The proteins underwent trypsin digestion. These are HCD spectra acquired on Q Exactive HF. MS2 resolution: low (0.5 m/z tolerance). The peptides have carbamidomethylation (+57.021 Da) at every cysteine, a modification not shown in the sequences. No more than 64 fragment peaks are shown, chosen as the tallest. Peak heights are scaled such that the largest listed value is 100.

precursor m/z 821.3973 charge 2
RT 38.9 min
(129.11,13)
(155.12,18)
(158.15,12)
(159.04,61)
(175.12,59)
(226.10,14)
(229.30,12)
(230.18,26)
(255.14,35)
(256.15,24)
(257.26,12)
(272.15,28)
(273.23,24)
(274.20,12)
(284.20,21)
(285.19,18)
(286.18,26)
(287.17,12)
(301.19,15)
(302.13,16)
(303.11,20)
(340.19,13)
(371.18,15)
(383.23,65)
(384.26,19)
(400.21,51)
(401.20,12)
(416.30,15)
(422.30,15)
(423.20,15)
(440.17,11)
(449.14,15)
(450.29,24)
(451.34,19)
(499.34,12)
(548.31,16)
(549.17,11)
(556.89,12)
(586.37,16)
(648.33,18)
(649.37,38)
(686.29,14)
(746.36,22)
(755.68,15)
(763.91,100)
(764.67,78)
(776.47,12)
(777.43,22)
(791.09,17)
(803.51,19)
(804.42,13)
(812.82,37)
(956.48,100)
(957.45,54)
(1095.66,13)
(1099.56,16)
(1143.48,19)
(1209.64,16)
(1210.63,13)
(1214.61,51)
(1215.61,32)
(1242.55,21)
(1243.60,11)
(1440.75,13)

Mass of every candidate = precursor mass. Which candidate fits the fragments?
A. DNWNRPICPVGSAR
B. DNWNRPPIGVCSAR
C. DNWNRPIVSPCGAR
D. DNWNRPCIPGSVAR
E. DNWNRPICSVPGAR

DNWNRPICSVPGAR, option E. Looking at matched b and y ions, we get 10 for A, 8 for B, 10 for C, 10 for D and 15 for E.

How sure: confident
Fragment matches: 175.12 is y1, 303.11 is y3, 400.21 is y4, 499.34 is y5, 586.37 is y6, 746.36 is y7, 956.48 is y9, 556.89 is y10²⁺, 763.91 is y13²⁺, 230.18 is b2, 686.29 is b5, 1143.48 is b9, 1242.55 is b10, 158.15 is y1-NH3, 286.18 is y3-NH3, 383.23 is y4-NH3, 1209.64 is y11-NH3, 812.82 is parent-H2O²⁺, 159.04 is imm(W), 384.26 is y4-NH3+i, 401.20 is y4+i, 957.45 is y9+i, 1210.63 is y11-NH3+i, 1243.60 is b10+i